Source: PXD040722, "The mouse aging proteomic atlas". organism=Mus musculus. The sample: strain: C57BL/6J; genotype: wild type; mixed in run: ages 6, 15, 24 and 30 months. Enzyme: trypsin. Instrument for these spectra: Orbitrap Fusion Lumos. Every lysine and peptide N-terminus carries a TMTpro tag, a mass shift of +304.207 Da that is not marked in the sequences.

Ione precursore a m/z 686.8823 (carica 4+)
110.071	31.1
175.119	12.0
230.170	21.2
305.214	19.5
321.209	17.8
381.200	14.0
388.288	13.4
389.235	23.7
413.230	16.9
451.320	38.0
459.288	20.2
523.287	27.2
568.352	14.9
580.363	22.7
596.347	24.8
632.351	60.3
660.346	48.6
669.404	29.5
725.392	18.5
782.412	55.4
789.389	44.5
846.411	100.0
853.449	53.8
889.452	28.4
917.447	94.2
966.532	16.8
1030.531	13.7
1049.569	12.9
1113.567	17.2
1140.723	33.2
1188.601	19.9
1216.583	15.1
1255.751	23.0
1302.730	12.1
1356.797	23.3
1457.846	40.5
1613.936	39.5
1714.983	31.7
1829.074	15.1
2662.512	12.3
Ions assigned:
H immonium	110.071
intact tag	305.214
y1	451.320
b2-CH4SO	459.288
b2	523.287
y2	580.363
b3-CH4SO	596.347
a3	632.351
b3	660.346
b4-CH4SO	725.392
b5-CH4SO	782.412
b4	789.389
b5	846.411
b6-CH4SO	853.449
a6	889.452
b6	917.447
b7-CH4SO	966.532
b7	1030.531
b8-H2O	1113.567
y4	1140.723
b9	1188.601
y5	1255.751
y6	1356.797
y7	1457.846
y9	1613.936
y10	1714.983
Peptide call: M[Oxidation]AHEGALTGVTTDQKEK
Probability correct: 0.99
Mods: oxidation on M1; Elemental formula: C99[13C]21H201N25[15N]6O38S; Backbone bonds with an ion: 14 of 16; Protein match: Titin (Ttn, A2ASS6); Position in protein: 1828-1844; Organism: Mus musculus; Residues whose order the peaks leave open: M1-A2, Q14-K15